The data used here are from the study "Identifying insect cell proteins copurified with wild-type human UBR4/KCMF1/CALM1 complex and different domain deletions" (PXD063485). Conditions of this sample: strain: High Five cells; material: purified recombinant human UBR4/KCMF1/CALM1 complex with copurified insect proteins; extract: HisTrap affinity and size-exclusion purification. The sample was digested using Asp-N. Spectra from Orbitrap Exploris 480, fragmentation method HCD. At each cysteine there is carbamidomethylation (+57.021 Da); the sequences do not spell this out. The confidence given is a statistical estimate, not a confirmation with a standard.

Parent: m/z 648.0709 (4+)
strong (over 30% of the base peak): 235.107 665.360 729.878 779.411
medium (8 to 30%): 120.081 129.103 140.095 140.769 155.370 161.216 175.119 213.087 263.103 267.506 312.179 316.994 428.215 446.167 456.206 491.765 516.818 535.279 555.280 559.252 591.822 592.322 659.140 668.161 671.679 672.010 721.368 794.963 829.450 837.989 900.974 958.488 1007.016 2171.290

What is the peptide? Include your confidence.
DFNSLPDSGVVEFLSAGRVSAEHR
Conf.: very high, 99%

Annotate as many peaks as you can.
779.411 y14++; 729.878 y13++; 665.360 y12++; 235.107 a2+; 312.179 y2+; 535.279 y10++; 900.974 y17++; 446.167 b4-H2O+; 592.322 y11++ M+1; 591.822 y11++; 120.081 immonium F; 958.488 y18++; 672.010 y19+++ M+1; 1007.016 y19++; 175.119 y1+; 491.765 y9++; 671.679 y19+++; 721.368 y13-NH3++; 555.280 internal PDSGVV; 559.252 b5-H2O+; 263.103 b2+; 213.087 internal PD